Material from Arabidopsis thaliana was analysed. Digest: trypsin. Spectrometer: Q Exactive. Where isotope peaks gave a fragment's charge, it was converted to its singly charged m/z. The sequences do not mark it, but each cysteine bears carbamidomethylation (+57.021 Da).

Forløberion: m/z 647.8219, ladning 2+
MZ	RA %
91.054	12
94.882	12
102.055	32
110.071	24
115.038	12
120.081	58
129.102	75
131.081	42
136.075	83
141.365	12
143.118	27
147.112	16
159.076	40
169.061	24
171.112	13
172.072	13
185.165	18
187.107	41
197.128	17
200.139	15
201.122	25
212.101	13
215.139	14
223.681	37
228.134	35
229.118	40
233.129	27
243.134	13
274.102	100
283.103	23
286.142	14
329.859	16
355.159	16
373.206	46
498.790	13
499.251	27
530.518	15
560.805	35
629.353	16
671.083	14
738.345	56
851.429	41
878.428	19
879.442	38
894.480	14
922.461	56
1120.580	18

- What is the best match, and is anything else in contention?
  SADVAIFM(+15.99)APEK
Match probability: 0.99

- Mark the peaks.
  102.06 (immonium E) | 120.08 (immonium F) | 129.10 (y1-H2O) | 131.08 (a2) | 147.11 (y1) | 159.08 (b2) | 274.10 (b3) | 355.16 (b4-H2O) | 373.21 (y3) | 738.35 (y6) | 851.43 (y7) | 922.46 (y8)

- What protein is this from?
  (thale cress) hypothetical protein (At3g20680, A0A384KMG1), residues 190 to 201.

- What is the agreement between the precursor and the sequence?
  m/z calculated: 647.8210. Resulting error: +1.4 ppm.